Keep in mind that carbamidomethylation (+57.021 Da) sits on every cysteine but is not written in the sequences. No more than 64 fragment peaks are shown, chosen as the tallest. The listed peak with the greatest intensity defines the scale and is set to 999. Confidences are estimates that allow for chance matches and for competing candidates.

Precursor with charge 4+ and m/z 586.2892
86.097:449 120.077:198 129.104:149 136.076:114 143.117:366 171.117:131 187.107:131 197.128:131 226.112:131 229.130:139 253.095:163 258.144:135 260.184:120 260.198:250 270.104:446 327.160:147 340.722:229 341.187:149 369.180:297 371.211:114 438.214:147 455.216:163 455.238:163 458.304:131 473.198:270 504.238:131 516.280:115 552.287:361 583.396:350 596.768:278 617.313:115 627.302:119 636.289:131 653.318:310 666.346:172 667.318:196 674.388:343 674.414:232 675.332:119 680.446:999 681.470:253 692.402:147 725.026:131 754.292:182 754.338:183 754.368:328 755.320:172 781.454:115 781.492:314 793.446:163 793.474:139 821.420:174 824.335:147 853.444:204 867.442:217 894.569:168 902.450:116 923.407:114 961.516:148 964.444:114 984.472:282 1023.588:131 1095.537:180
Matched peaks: 260.198 [y2 +LK], 667.318 [y5 +DYE], 867.442 [y7 +LS], 1095.537 [y9 +DL], 666.346 [y11^2 +VH], 902.450 [y15^2], 754.368 [b8], 143.117 [a2], 86.097 [imm L/I], 136.076 [imm Y]
Peptide: GLPGDVTNQEVHDLLSDYELK
Assignment confidence: 90%
PTMs: none
Chemical formula: C102H160N26O37
Calculated monoisotopic mass: 2341.1438 Da
Matched intensity: 18%
Bond coverage: 7 of 20
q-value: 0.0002
From protein: Ribonucleoprotein PTB-binding 1 (RAVER1, Q8IY67)
Location: 65-85
Taxon: Homo sapiens
Residues whose order the peaks leave open: G1-V6, T7-N8, Q9-E10, V11-H12, D13-L14, L15-S16, D17-E19, L20-K21

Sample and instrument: Biological source: Homo sapiens. Tryptic peptides from 4 µg cell lysate, injected onto 2 m monolithic silica C18 capillary column (100 µm i.d.), 8 h gradient at 500 nL/min, TripleTOF 5600. The sample: material: induced pluripotent stem cells; strain: 32R1-P32. Digestion was done with trypsin. The instrument in this experiment was TripleTOF 5600.